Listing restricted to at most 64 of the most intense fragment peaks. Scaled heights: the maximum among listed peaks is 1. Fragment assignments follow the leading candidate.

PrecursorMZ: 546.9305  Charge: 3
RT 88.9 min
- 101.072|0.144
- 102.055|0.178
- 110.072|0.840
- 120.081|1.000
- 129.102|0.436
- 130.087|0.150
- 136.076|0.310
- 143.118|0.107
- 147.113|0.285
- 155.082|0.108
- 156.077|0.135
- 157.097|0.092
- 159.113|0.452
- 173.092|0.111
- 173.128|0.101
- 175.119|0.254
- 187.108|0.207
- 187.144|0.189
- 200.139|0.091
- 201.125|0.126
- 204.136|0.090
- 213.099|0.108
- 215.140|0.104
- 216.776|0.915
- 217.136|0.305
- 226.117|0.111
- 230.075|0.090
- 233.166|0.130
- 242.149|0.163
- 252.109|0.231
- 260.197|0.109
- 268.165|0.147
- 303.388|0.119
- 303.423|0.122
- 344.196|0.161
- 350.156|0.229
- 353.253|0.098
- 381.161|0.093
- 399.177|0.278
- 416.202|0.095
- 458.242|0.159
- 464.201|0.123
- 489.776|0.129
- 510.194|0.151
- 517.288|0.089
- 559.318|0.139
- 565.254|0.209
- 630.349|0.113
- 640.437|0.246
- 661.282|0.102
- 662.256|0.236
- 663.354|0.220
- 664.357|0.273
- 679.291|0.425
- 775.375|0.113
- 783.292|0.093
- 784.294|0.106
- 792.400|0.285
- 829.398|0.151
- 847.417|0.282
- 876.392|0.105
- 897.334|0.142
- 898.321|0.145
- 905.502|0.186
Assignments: 156.077 y1 +H, 213.099 y2 +G, 350.156 y3 +H, 464.201 y4 +N, 565.254 y5 +T, 679.291 y6 +N, 399.177 b3 +FNH, 847.417 b7, 661.282 y6-H2O, 662.256 y6-NH3, 876.392 y8-NH3, 381.161 b3-H2O, 829.398 b7-H2O, 110.072 H immonium, 120.081 F immonium
Leading candidate: FNHFSLTLNTNHGH
Estimated confidence: secure, 99%
Mods: none; Monoisotopic mass: 1637.7699 Da; Bonds covered: 8 of 13; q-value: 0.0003; Species: Homo sapiens

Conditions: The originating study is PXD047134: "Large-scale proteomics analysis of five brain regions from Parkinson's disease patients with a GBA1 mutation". Organism: Homo sapiens. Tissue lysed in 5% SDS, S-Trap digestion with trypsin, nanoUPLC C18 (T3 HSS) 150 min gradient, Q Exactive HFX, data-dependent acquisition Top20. Sample details: material: brain tissue; clinical group: idiopathic Parkinson's disease. Digestion enzyme: trypsin. Fragmentation: HCD.